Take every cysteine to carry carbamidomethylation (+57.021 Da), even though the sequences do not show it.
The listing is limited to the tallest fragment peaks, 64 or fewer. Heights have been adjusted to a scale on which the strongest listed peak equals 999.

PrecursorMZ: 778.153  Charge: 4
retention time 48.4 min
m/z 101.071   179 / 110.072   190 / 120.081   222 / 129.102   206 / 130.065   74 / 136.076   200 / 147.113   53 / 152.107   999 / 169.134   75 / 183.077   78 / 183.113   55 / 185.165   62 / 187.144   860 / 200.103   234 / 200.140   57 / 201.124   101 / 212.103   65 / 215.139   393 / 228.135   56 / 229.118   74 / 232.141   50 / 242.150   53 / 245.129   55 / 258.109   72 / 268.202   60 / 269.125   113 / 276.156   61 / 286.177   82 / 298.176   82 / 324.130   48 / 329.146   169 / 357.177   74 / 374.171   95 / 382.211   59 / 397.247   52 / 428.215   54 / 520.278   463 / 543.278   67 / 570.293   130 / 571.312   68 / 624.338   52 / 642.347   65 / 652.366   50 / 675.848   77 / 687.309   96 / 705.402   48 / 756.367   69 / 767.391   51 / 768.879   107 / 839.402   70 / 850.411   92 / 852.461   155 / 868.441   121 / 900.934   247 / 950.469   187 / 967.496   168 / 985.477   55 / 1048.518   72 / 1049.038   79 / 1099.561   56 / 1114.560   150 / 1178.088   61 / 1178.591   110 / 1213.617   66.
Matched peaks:
- 147.113: y1
- 276.156: y2
- 520.278: y4
- 852.461: y7
- 967.496: y8
- 1114.560: y9
- 1213.617: y10
- 675.848: y11 2+
- 768.879: y13 2+
- 850.411: y14 2+
- 900.934: y15 2+
- 950.469: y16 2+
- 1178.088: y20 2+
- 215.139: b2
- 286.177: b3
- 543.278: b5
- 642.347: b6
- 129.102: y1-H2O
- 624.338: b6-H2O
- 187.144: a2
- 183.113: VT-H2O internal
- 200.103: AQ internal
- 201.124: VT internal
- 229.118: EV internal
- 245.129: PF internal
- 258.109: QE internal
- 298.176: TK[Crotonyl] internal
- 324.130: GEH internal
- 329.146: AQE internal
- 357.177: QEV internal
- 374.171: PFE internal
- 397.247: TK[Crotonyl]V internal
- 428.215: AQEV internal
- 101.071: immonium Q
- 110.072: immonium H
- 120.081: immonium F
- 136.076: immonium Y
- 1178.591: y20 2+ M+1
Peptide: TLAQEVLGTTK[Crotonyl]VTYGEHVFDFGKPFEK
How sure: secure, 99%
Other possibilities: none in contention
Modified residues: crotonylation on K11
Formula: C145H217N33O43
Theoretical neutral mass: 3108.5808 Da
Intensity explained: 67%
From protein: Lysine--tRNA ligase, heat inducible (lysU, P0A8N6)
Observed mass: 3108.583 Da
Order not shown by the fragments: T1-L2, Q4-E5, G8-K11, G15-E16, F21-K23, P24-F25

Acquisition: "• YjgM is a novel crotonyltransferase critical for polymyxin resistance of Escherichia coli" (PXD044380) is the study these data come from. Sampled organism(s): Escherichia coli. Conditions of this sample: material: whole-cell protein; genotype: wild type; extract: crotonyl-lysine peptide enrichment. The proteins underwent trypsin digestion. Instrument: Q Exactive, HCD.